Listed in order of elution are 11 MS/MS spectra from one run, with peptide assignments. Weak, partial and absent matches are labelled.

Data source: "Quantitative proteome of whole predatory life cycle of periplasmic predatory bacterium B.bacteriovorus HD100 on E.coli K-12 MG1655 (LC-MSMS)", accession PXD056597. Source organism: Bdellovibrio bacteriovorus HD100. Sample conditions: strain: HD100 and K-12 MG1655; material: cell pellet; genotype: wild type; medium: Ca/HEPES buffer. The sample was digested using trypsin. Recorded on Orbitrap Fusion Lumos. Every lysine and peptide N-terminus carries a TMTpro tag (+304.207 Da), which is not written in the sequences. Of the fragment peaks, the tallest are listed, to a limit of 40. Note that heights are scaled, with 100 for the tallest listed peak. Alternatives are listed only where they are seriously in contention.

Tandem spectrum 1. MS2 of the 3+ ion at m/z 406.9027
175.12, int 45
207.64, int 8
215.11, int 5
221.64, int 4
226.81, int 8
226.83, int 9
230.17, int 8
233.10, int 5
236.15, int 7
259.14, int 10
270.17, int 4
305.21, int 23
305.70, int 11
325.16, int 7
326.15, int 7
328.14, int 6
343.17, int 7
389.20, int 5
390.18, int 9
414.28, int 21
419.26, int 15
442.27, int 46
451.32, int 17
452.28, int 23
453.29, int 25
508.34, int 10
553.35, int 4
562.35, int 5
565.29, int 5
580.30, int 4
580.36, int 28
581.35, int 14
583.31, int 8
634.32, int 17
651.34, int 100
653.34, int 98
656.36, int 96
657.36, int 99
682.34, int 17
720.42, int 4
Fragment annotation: no assignments
Shortlist: no reliable match

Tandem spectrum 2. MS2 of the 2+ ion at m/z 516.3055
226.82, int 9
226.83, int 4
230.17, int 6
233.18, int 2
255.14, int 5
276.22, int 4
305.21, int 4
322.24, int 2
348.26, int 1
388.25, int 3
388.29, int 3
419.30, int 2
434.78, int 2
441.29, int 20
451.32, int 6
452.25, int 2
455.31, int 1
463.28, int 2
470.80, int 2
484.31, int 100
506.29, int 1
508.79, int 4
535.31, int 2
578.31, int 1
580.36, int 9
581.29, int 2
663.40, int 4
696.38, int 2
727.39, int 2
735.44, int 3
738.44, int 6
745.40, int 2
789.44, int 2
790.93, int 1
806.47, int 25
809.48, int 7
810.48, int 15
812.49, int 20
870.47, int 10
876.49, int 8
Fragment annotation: no assignments
Shortlist: none found

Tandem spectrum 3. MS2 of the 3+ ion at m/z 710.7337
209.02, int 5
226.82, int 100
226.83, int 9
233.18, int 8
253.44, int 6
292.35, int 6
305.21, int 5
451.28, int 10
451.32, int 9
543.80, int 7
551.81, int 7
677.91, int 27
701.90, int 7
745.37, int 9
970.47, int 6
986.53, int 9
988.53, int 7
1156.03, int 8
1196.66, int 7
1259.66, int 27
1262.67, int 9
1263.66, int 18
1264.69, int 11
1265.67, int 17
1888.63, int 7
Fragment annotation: no assignments
Shortlist: not identified

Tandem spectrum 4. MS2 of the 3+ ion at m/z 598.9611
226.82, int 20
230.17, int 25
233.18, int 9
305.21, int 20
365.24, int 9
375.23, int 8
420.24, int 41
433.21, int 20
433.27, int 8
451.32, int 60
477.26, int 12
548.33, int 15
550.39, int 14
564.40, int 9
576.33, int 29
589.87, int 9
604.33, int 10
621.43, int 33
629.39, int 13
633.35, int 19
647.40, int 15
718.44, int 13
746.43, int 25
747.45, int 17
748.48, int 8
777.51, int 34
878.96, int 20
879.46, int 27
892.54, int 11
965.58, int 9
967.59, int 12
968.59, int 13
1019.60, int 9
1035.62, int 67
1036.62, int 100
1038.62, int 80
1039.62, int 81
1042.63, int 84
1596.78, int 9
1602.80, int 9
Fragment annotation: no assignments
Shortlist: not identified

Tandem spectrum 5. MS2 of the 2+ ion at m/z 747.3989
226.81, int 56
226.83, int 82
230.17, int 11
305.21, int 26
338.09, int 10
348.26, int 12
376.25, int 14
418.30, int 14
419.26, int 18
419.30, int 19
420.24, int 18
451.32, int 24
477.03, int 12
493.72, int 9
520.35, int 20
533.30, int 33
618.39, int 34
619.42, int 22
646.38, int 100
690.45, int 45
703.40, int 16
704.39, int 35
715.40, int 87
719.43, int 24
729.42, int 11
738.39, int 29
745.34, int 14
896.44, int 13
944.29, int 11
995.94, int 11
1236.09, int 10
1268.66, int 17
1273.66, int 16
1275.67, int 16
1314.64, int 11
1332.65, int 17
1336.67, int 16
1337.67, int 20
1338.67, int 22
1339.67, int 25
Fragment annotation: no assignments
Shortlist: unknown

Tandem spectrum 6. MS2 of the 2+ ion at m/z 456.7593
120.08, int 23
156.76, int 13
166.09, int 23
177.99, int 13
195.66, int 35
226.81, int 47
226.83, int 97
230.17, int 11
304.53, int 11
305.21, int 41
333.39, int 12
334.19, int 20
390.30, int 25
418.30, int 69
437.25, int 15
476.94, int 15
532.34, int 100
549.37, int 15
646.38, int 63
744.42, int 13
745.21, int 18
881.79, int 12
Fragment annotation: no assignments
Shortlist: no peptide assigned

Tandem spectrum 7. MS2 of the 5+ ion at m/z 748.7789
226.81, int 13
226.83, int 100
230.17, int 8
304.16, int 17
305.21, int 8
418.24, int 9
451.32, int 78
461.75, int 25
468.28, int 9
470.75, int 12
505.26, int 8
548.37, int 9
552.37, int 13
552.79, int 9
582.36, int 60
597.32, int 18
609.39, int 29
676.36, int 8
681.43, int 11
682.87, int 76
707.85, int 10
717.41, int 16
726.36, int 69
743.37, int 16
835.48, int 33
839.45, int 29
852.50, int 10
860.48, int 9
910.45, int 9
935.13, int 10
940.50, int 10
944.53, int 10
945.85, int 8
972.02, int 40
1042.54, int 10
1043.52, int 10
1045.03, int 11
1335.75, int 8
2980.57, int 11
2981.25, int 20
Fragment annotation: no assignments
Shortlist: no peptide assigned

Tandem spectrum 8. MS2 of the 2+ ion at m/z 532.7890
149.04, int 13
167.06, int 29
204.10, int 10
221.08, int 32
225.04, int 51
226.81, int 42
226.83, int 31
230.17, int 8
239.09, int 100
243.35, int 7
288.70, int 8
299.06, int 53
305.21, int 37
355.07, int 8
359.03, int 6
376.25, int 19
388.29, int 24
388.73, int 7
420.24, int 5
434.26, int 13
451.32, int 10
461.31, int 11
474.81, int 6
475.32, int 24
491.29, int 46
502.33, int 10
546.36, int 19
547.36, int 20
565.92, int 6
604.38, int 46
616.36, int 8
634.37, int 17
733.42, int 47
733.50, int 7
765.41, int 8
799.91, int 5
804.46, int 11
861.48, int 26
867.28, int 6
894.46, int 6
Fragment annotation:
- y2+ +AN, 204.10
- b1+ +W, 491.29
- b2+ +I, 604.38
- b3+ +E, 733.42
- b4+ +A, 804.46
- b5+ +G, 861.48
- tag ion, 305.21
Shortlist:
  WIEAGAN	70%

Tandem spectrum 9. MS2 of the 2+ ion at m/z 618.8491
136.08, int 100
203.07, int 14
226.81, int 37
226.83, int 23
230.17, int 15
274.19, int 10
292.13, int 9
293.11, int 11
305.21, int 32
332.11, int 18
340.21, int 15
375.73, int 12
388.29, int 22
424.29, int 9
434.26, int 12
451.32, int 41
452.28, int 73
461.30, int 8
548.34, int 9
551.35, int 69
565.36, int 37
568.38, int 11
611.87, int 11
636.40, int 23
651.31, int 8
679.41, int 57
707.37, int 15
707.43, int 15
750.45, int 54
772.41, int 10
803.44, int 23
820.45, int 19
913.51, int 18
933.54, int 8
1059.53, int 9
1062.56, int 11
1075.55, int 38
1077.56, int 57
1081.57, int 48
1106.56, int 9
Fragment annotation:
- y6+, 803.44
- b1+ +E, 434.26
- b3+ +WS, 707.37
- b4+ +L, 820.45
- b5+ +I, 933.54
- tag ion, 305.21
Shortlist:
  EWSLIER	75%
Another precursor seems to contribute: FVQAYQSDEVYEAANK (4+, m/z 618.32): y1+ 451.32, b2+ 551.35, y2+ 565.36, y3+ 636.40, b3+ 679.41, b4+ 750.45, b5+ 913.51

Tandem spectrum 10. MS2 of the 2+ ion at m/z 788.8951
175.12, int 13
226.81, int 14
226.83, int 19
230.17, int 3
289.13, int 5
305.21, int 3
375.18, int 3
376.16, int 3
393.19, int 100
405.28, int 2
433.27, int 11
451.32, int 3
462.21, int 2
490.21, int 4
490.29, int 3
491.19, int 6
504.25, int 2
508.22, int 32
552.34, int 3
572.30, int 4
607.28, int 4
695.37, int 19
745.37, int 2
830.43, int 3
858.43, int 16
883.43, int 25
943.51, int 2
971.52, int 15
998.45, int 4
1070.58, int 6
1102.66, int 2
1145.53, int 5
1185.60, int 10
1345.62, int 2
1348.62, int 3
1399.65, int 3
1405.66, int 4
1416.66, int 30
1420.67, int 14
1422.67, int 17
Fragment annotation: no assignments
Shortlist: no peptide assigned

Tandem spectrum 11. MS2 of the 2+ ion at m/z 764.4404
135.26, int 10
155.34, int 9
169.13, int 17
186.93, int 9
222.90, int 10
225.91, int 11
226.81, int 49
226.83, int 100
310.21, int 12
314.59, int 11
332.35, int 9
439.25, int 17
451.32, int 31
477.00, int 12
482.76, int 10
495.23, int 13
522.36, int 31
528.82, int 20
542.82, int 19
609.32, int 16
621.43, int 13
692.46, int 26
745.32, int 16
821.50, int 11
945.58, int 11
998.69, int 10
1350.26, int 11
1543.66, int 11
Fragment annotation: no assignments
Shortlist: unidentified